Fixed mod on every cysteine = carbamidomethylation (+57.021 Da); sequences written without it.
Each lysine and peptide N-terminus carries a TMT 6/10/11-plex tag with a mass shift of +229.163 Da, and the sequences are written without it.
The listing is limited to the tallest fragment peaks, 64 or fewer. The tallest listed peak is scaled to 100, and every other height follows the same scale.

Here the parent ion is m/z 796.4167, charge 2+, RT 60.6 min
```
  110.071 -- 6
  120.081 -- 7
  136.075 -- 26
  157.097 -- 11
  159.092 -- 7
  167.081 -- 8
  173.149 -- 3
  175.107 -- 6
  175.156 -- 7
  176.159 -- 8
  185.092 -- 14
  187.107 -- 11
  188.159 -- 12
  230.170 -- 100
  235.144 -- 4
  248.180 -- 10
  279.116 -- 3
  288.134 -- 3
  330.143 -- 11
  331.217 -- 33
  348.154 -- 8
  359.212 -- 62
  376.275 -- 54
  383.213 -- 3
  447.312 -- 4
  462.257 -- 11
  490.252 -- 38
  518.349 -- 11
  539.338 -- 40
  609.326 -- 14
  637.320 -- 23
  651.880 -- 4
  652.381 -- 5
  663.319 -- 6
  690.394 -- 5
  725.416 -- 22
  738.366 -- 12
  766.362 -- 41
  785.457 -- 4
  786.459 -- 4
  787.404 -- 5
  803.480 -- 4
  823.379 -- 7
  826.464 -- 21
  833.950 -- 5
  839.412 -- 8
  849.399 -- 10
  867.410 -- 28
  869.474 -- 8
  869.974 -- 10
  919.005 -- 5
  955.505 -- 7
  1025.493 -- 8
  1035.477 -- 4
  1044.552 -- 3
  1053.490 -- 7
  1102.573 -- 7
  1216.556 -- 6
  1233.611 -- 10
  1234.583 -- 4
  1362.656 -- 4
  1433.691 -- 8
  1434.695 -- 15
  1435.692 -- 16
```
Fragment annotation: 376.275: y1 +K, 539.338: y2 +Y, 725.416: y3 +W, 826.464: y4 +T, 955.505: y5 +E, 1102.573: y6 +F, 1233.611: y7 +M, 359.212: b1 +E, 490.252: b2 +M, 637.320: b3 +F, 766.362: b4 +E, 867.410: b5 +T, 1053.490: b6 +W, 1216.556: b7 +Y, 849.399: b5-H2O, 1035.477: b6-H2O, 331.217: a1, 462.257: a2, 609.326: a3, 738.366: a4, 839.412: a5, 1025.493: a6, 787.404: precursor-H2O²⁺, 279.116: internal MF, 288.134: internal TW, 120.081: immonium F, 136.075: immonium Y, 159.092: immonium W, 230.170: cleaved tag
Best match: EMFETWYK [99%]
Calculated monoisotopic mass: 1590.8158 Da | Precursor error: +1.9 ppm | Backbone bonds with an ion: 7 of 7

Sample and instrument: The proteins were cleaved with trypsin.